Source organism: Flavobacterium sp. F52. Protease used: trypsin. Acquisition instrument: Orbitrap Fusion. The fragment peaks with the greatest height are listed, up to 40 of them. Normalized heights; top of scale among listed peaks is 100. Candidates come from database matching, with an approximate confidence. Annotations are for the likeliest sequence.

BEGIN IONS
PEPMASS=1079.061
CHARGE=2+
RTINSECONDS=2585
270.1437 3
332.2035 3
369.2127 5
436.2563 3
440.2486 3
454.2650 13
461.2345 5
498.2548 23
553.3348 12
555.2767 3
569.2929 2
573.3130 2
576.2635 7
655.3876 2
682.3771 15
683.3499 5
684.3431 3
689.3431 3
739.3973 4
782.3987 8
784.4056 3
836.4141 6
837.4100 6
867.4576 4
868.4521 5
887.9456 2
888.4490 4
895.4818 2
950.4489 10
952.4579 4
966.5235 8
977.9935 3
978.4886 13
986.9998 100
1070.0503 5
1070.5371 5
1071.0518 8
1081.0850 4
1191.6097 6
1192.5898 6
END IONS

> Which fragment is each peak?
  461.2345 y4
  576.2635 y5 +D
  689.3431 y6 +L
  836.4141 y7 +F
  950.4489 y8 +N
  1191.6097 y10 +LQ
  887.9456 y16²⁺
  986.9998 y18²⁺ +PT
  454.2650 b5
  553.3348 b6 +V
  682.3771 b7 +E
  739.3973 b8 +G
  867.4576 b9 +Q
  966.5235 b10 +V
  977.9935 y18-H2O²⁺
  978.4886 y18-NH3²⁺
  436.2563 b5-H2O
  1070.0503 p-H2O²⁺
  1070.5371 p-NH3²⁺
  270.1437 internal PTA
  369.2127 internal PTAV
  498.2548 internal PTAVE
  555.2767 internal PTAVEG
  837.4100 y7 M+1
  888.4490 y16²⁺ M+1

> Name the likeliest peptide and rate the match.
AIPTAVEGQVLQNFLDENAK 99%

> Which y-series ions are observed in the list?
y4, y5, y6, y7, y8, y10, y16 and y18.

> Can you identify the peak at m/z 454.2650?
m/z 454.2650 is identified as b5, representing the first 5 residues (AIPTA), charge 1+.

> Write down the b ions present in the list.
b5, b6, b7, b8, b9 and b10.

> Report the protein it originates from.
Uncharacterized protein (BB050_03807, A0AAC9D2Q5, Flavobacterium anhuiense), residues 115 to 134.